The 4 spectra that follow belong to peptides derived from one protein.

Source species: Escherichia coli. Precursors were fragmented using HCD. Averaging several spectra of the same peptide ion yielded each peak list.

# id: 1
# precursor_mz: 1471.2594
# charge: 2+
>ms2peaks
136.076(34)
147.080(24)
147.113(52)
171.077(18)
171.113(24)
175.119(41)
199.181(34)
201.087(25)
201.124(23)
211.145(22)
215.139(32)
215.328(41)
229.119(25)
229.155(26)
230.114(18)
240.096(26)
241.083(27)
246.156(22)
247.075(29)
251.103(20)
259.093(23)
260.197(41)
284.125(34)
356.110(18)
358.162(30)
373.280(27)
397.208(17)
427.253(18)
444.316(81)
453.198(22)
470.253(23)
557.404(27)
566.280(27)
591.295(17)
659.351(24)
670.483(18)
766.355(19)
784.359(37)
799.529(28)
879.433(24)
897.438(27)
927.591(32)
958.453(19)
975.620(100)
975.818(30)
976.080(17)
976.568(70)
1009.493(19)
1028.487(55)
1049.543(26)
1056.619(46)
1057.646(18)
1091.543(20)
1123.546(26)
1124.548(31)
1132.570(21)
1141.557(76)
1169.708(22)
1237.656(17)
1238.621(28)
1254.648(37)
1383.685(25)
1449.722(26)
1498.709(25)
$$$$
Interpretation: EAIFEGHIM(+15.99)LLEDEELEQEIIALIK, 0.99
Peak annotations:
y1	147.11
b2	201.09
y2	260.20
int(LED)	358.16
y3	373.28
int(EIIA)	427.25
y4	444.32
y5	557.40
y6	670.48
b7-H2O	766.36
b7	784.36
y7	799.53
b8-H2O	879.43
b8	897.44
y8	927.59
y9	1056.62
y10	1169.71

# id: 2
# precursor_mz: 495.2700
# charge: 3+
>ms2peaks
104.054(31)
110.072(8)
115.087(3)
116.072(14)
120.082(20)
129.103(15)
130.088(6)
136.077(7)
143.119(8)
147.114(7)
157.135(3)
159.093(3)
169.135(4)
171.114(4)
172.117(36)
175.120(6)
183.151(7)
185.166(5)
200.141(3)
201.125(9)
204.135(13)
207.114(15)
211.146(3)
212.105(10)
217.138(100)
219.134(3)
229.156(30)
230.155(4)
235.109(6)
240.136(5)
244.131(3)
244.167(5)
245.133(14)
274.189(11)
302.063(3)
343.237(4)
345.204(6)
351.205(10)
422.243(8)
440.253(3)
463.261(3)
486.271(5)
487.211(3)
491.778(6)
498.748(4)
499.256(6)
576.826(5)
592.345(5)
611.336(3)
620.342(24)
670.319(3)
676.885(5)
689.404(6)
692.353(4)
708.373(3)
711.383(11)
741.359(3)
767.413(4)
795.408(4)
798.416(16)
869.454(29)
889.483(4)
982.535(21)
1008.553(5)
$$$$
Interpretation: MISGILASPGIAFGK with a sodium ion in place of a proton (+21.982 Da) (unlocalised), 0.98
Peak annotations:
Imm-M	104.05
Imm-F	120.08
int(GI-CO)	143.12
int(GI)	171.11
int(IS)	201.13
a2	217.14
b2	245.13
int(PGIAF)	486.27
y10^2+	491.78
y12^2+	576.83
y13-H2O^2+	611.34
y13^2+	620.34
y14^2+	676.89
y7	711.38
y8	798.42
y9	869.45
y10	982.54

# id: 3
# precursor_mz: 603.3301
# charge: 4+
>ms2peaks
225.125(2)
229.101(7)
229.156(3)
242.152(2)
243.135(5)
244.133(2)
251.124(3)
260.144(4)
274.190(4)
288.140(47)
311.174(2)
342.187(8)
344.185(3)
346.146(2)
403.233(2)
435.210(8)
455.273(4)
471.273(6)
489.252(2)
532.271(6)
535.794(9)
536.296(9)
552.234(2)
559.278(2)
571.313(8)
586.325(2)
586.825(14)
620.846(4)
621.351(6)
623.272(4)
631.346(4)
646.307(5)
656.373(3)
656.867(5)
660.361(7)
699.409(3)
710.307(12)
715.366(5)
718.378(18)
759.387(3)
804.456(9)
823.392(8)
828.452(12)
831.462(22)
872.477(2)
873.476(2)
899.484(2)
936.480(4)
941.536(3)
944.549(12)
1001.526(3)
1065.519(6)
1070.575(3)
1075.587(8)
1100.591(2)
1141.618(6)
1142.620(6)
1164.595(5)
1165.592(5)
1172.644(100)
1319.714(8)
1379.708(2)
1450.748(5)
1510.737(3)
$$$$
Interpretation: ASAFGKLRIM(+15.99)FPMIISVEEVR, 0.99
Peak annotations:
int(PM)	229.10
y2	274.19
int(PMI)	342.19
y3	403.23
int(PMII)	455.27
int(FPMI)	489.25
y4	532.27
y10^2+	586.83
y5	631.35
y11^2+	660.36
y6	718.38
y9	1075.59
y10	1172.64
y11	1319.71

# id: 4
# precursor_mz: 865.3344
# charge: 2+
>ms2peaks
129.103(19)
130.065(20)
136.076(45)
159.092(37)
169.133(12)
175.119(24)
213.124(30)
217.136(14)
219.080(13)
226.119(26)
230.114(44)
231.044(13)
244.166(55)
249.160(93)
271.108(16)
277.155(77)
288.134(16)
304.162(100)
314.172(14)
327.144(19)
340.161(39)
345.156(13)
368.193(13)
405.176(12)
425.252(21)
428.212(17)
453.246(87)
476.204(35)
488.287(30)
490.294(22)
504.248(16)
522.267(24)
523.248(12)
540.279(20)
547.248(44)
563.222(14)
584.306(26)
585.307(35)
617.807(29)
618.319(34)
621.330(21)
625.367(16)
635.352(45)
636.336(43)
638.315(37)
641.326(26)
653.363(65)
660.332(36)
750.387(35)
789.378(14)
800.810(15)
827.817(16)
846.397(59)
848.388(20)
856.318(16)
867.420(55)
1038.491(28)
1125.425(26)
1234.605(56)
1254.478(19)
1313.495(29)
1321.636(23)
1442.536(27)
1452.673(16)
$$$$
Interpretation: WTGMC(+305.07)GELAGDER, 0.99
Peak annotations:
Imm-W	159.09
y1	175.12
b2	288.13
y2	304.16
int(ELA)	314.17
b3-H2O	327.14
b3	345.16
y5	547.25
y6	660.33
y7	789.38
y8	846.40
y11	1442.54

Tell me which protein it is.
Phosphoenolpyruvate-protein phosphotransferase (ptsI, P08839).

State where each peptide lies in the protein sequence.
MISGILASPGIAFGK (1-15), EAIFEGHIMLLEDEELEQEIIALIK (70-94), ASAFGKLRIMFPMIISVEEVR (380-400), WTGMCGELAGDER (498-510).

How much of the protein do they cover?
74 of the 575 residues, or 13%.